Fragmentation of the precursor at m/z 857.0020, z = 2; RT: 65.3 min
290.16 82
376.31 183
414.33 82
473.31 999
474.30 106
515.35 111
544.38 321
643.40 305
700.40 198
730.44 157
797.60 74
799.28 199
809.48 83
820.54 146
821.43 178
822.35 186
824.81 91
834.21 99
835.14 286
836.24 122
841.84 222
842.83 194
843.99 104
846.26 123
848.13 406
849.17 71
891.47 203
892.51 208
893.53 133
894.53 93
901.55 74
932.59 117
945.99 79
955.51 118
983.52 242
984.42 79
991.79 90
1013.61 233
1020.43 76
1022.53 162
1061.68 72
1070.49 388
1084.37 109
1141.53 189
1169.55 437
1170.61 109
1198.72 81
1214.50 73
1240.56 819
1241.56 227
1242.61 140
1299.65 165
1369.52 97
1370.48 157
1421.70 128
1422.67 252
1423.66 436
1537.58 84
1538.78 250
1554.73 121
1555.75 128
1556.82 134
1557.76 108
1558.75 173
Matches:
1. (tmt)-ALTQGPWWAPK(tmt): 99%
Calculated mass: 1711.9816 Da
Matched intensity: 49%
Cleavages seen: 9 of 10
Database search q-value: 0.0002
Organism: Mus musculus
Measured neutral mass: 1711.989 Da
Residues the ladder does not order: A1-L2
Peak labels:
290.16 82 n/a
376.31 183 y1
414.33 82 b2
473.31 999 y2
474.30 106 y2 13C
515.35 111 b3
544.38 321 y3
643.40 305 b4
700.40 198 b5
730.44 157 y4
797.60 74 b6
799.28 199 n/a
809.48 83 n/a
820.54 146 n/a
821.43 178 n/a
822.35 186 n/a
824.81 91 n/a
834.21 99 n/a
835.14 286 n/a
836.24 122 n/a
841.84 222 n/a
842.83 194 n/a
843.99 104 n/a
846.26 123 n/a
848.13 406 prec-18^2
849.17 71 n/a
891.47 203 n/a
892.51 208 n/a
893.53 133 n/a
894.53 93 n/a
901.55 74 n/a
932.59 117 n/a
945.99 79 n/a
955.51 118 a7
983.52 242 b7
984.42 79 b7 13C
991.79 90 n/a
1013.61 233 y6
1020.43 76 n/a
1022.53 162 n/a
1061.68 72 n/a
1070.49 388 y7
1084.37 109 n/a
1141.53 189 n/a
1169.55 437 b8
1170.61 109 b8 13C
1198.72 81 y8
1214.50 73 n/a
1240.56 819 b9
1241.56 227 b9 13C
1242.61 140 n/a
1299.65 165 y9
1369.52 97 n/a
1370.48 157 n/a
1421.70 128 n/a
1422.67 252 n/a
1423.66 436 n/a
1537.58 84 n/a
1538.78 250 n/a
1554.73 121 n/a
1555.75 128 n/a
1556.82 134 n/a
1557.76 108 n/a
1558.75 173 n/a

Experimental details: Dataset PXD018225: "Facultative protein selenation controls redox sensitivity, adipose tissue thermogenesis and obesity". The biological source of the sample is Mus musculus. Tissue homogenized with TCEP and iodoacetamide or NEM alkylation, LysC/trypsin digestion, C18 SPE; nanoLC C18 180 min gradient, data-dependent MS/MS on Orbitrap (Fusion/Velos), some experiments with TMT SPS-MS3 quantitation. Protease used: trypsin. Fragment spectra were generated by CID and measured on LTQ Orbitrap Velos. Fragment masses are of low resolution, good to about 0.5 m/z.